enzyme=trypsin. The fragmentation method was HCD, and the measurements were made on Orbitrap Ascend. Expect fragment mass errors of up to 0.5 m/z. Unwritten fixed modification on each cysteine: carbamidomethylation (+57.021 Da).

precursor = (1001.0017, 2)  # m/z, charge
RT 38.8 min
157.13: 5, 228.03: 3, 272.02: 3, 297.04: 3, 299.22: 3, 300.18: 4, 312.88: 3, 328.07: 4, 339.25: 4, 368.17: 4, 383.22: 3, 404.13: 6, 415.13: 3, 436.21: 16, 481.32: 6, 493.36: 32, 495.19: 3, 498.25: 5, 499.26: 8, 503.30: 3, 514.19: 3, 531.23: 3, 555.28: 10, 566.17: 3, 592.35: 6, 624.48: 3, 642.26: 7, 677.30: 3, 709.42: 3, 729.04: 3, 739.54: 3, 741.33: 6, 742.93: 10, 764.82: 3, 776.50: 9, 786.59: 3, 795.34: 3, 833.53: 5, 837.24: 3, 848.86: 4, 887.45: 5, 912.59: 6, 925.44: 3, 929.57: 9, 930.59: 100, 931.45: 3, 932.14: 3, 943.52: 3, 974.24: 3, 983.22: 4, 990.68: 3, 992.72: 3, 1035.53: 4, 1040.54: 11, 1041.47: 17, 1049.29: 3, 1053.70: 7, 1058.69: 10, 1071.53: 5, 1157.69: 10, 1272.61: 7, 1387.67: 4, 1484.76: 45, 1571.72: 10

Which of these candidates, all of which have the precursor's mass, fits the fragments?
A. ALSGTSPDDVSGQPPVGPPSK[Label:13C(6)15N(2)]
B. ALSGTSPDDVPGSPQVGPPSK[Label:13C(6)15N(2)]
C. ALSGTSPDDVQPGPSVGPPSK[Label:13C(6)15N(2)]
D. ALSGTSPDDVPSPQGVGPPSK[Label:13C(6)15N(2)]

Candidate C.

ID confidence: 99%
Annotation: 157.13: a2, 339.25: y3, 436.21: y4, 493.36: y5, 499.26: b6-H2O, 592.35: y6, 742.93: y15 2+, 776.50: y8, 786.59: y16 2+, 833.53: y9, 912.59: y10-H2O, 925.44: b10-H2O, 930.59: y10, 931.45: y10 isotope, 943.52: b10, 1040.54: y11-H2O, 1041.47: y11-NH3, 1058.69: y11, 1071.53: b11, 1157.69: y12, 1272.61: y13, 1387.67: y14, 1484.76: y15, 1571.72: y16